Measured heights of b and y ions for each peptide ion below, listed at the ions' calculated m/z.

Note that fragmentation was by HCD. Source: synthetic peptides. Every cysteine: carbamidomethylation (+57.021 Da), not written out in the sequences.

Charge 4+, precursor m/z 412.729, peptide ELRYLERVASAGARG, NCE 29
180.603 <7>[y4^2] 216.122 <4>[y5^2] 232.140 <7>[y2] 303.178 <20>[y3] 360.199 <100>[y4] 399.235 <2>[b3] 417.226 <3>[y12^3] 422.741 <4>[y9^2]
431.236 <22>[y5] 469.260 <11>[y13^3] 480.767 <4>[b7^2] 487.262 <22>[y10^2] 506.955 <12>[y14^3] 518.268 <7>[y6] 543.804 <10>[y11^2] 565.819 <5>[b9^2]
589.305 <2>[y7] 609.336 <16>[b10^2] 644.854 <2>[b11^2]

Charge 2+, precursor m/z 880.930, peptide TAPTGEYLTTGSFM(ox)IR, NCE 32
173.092 <10>[b2] 175.119 <10>[y1] 270.145 <4>[b3] 288.203 <4>[y2] 371.193 <1>[b4] 428.214 <3>[b5] 435.238 <5>[y3] 557.257 <6>[b6]
582.307 <7>[y4] 602.805 <1>[y10^2] 669.339 <8>[y5] 720.320 <5>[b7] 726.360 <40>[y6] 746.361 <2>[y13^2] 794.887 <58>[y14^2] 827.408 <52>[y7]
830.406 <4>[y15^2] 833.404 <3>[b8] 928.456 <100>[y8] 1041.540 <59>[y9] 1204.603 <45>[y10] 1333.646 <10>[y11] 1390.667 <28>[y12] 1491.715 <13>[y13]
1588.768 <7>[y14]

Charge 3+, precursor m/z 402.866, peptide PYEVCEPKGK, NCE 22
147.113 <4>[y1] 204.134 <6>[y2] 215.145 <27>[y4^2] 261.123 <17>[b2] 332.229 <4>[y3] 359.681 <7>[y6^2] 390.166 <15>[b3] 409.215 <18>[y7^2]
429.282 <43>[y4] 473.737 <51>[y8^2] 489.234 <16>[b4] 530.742 <3>[b9^2] 555.268 <100>[y9^2] 558.325 <10>[y5] 649.265 <8>[b5] 718.355 <19>[y6]
778.308 <5>[b6] 817.424 <16>[y7] 946.466 <2>[y8]

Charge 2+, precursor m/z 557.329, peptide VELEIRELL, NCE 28
132.102 <7>[y1] 229.118 <62>[b2] 245.186 <3>[y2] 342.202 <7>[b3] 370.719 <1>[b6^2] 435.240 <6>[b7^2] 443.274 <6>[y7^2] 471.245 <4>[b4]
491.782 <1>[b8^2] 507.795 <1>[y8^2] 530.330 <11>[y4] 643.414 <27>[y5] 740.430 <2>[b6] 772.456 <36>[y6] 869.473 <14>[b7] 885.540 <100>[y7]
982.557 <6>[b8] 1014.583 <20>[y8]

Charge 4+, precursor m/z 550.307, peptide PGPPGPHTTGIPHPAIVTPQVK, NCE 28
147.113 <16>[y1] 155.081 <23>[b2] 246.181 <4>[y2] 320.664 <14>[b7^2] 371.188 <10>[b8^2] 416.216 <23>[b13^3] 450.222 <4>[b10^2] 471.293 <10>[y4]
472.246 <35>[b15^3] 476.795 <100>[y9^2] 503.261 <7>[b6] 506.764 <15>[b11^2] 509.940 <12>[b16^3] 542.963 <6>[b17^3] 555.291 <8>[b12^2] 572.340 <7>[y5]
593.851 <9>[y11^2] 623.820 <36>[b13^2] 649.699 <33>[y19^3] 671.409 <17>[y6] 682.049 <58>[y20^3] 701.057 <63>[y21^3] 729.427 <15>[y14^2] 779.951 <21>[y15^2]
784.493 <24>[y7] 864.465 <10>[b18^2] 952.583 <20>[y9] 1012.521 <9>[b11]

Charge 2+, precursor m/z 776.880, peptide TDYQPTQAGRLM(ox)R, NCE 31
175.119 <23>[y1] 217.082 <9>[b2] 380.145 <17>[b3] 435.238 <2>[y3] 508.204 <8>[b4] 523.282 <12>[y9^2] 587.311 <4>[y10^2] 668.843 <100>[y11^2]
726.357 <2>[y12^2] 1045.557 <6>[y9] 1118.522 <2>[b10] 1378.642 <2>[b12]

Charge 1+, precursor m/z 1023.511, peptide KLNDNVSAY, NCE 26
356.229 <6>[b3] 471.256 <46>[b4] 585.299 <10>[b5] 684.367 <100>[b6] 771.400 <33>[b7] 782.332 <6>[y7] 842.437 <81>[b8]

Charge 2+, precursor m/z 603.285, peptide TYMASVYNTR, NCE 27
175.119 <3>[y1] 265.118 <67>[b2] 276.167 <2>[y2] 390.210 <4>[y3] 396.159 <16>[b3] 467.196 <4>[b4] 471.229 <2>[y8^2] 552.761 <2>[y9^2]
553.273 <30>[y4] 652.341 <16>[y5] 739.373 <62>[y6] 810.410 <75>[y7] 941.451 <100>[y8] 1104.514 <1>[y9]

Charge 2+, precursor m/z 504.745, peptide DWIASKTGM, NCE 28
150.058 <4>[y1] 207.080 <3>[y2] 302.114 <100>[b2] 308.127 <4>[y3] 354.191 <1>[y7^2] 415.198 <12>[b3] 430.219 <1>[b8^2] 436.222 <13>[y4]
486.235 <2>[b4] 523.254 <32>[y5] 573.267 <1>[b5] 594.292 <67>[y6] 707.376 <38>[y7] 802.409 <1>[b7] 859.431 <1>[b8]

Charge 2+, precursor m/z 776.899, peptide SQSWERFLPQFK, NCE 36
147.113 <67>[y1] 216.098 <54>[b2] 294.181 <75>[y2] 489.209 <10>[b4] 519.293 <62>[y4] 774.353 <44>[b6] 921.421 <36>[b7] 1034.505 <100>[b8]
1259.617 <52>[b10] 1337.700 <11>[y10]